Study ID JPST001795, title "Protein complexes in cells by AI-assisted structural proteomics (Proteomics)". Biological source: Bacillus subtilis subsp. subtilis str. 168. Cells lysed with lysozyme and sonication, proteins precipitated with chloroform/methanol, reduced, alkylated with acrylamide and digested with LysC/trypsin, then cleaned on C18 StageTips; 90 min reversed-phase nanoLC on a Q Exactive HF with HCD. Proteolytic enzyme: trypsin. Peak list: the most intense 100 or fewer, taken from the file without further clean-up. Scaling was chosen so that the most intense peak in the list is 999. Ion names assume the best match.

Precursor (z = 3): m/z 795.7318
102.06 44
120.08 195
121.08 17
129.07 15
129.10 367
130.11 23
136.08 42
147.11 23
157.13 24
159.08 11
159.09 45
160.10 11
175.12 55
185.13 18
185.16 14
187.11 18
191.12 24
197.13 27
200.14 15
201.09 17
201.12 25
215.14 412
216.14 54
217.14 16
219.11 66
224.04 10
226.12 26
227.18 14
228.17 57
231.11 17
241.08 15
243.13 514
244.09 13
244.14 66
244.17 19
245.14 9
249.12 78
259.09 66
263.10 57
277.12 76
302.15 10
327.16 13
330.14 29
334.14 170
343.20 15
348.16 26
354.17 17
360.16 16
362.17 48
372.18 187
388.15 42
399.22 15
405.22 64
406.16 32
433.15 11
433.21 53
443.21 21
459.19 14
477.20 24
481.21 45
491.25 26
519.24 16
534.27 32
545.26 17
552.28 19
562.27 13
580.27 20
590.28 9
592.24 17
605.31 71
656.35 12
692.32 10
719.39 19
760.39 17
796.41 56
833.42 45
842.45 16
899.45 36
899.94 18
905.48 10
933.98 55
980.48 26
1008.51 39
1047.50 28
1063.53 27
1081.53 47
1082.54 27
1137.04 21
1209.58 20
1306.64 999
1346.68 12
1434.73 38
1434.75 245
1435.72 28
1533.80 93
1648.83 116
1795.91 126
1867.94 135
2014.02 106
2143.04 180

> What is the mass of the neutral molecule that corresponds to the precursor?
Applying (m/z − 1.00728) × 3 yields 2384.174 Da.

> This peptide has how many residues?
Residue count: 20.

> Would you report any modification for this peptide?
Negative.

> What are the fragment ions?
y1 at 175.12; y4 at 534.27; y5 at 605.31; y7 at 833.42; y8 at 980.48; y9 at 1081.53; y10 at 1209.58; y11 at 1306.64; y12 at 1434.75; y13 at 1533.80; y14 at 1648.83; y15 at 1795.91; y16^2 at 933.98; y17 at 2014.02; y18 at 2143.04; b2 at 243.13; b3 at 372.18; b4 at 519.24; b5 at 590.28; y9-H2O at 1063.53; b3-H2O at 354.17; b18-H2O^2 at 1047.50; a2 at 215.14; a4 at 491.25; int LA-CO at 157.13; int LA at 185.13; int FA-CO at 191.12; int AE at 201.09; int FA at 219.11; int PQ at 226.12; int VK at 228.17; int TF-H2O at 231.11; int EE-H2O at 241.08; int TF at 249.12; int EE at 259.09; int FD at 263.10; int EF at 277.12; int PQT at 327.16; int EFA-H2O at 330.14; int AFD at 334.14; int DVK at 343.20; int EFA at 348.16; int EMV at 360.16; int FDV at 362.17; int EEF-H2O at 388.15; int EEF at 406.16; int AFDV at 433.21; int EEFA at 477.20; int FAFD at 481.21; imm. E at 102.06; imm. F at 120.08; imm. F iso1 at 121.08; a2 iso1 at 216.14; b2 iso1 at 244.14; b2 iso2 at 245.14

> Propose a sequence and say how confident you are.
* LEEFAFDVKPQTFDLAEMVR (99%)

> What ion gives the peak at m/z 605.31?
The peak at m/z 605.31 comes from y5, that is, the last 5 residues (AEMVR), charge 1+.

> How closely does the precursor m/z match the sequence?
The calculated value is m/z 795.7314, and the resulting error is +0.6 ppm.

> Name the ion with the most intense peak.
m/z 1306.64 represents y11, namely the last 11 residues (PQTFDLAEMVR), charge 1+.